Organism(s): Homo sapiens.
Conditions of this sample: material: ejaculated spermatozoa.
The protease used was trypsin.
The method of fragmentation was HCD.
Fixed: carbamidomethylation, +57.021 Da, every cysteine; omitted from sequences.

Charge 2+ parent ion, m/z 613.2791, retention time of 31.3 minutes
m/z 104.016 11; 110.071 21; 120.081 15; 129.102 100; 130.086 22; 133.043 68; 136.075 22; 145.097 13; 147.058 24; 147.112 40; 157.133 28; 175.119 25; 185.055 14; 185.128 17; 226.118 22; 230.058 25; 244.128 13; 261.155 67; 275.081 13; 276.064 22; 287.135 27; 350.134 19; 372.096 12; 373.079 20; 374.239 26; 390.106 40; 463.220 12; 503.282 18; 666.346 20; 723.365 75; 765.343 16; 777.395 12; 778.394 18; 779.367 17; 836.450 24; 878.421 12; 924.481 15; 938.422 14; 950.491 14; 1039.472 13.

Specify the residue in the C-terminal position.
K, that is, lysine.

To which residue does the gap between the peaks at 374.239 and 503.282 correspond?
The observed gap, 129.043, agrees with the residue mass of glutamate (E), 129.043.

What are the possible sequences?
CN[Deamidated]NLGYEINK (almost certain, 98%)

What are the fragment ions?
y1	147.11
y2	261.16
y3	374.24
y4	503.28
y5	666.35
y6	723.37
y7	836.45
y8	950.49
b2	276.06
b3	390.11
y1-H2O	129.10
y1-NH3	130.09
y2-NH3	244.13
b3-H2O	372.10
b3-NH3	373.08
a1	133.04
internal-GYE	350.13
internal-LGYE	463.22
imm Y	136.08

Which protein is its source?
Lipoprotein lipase (LPL, P06858), residues 310 to 319.

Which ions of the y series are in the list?
y1, y2, y3, y4, y5, y6, y7 and y8.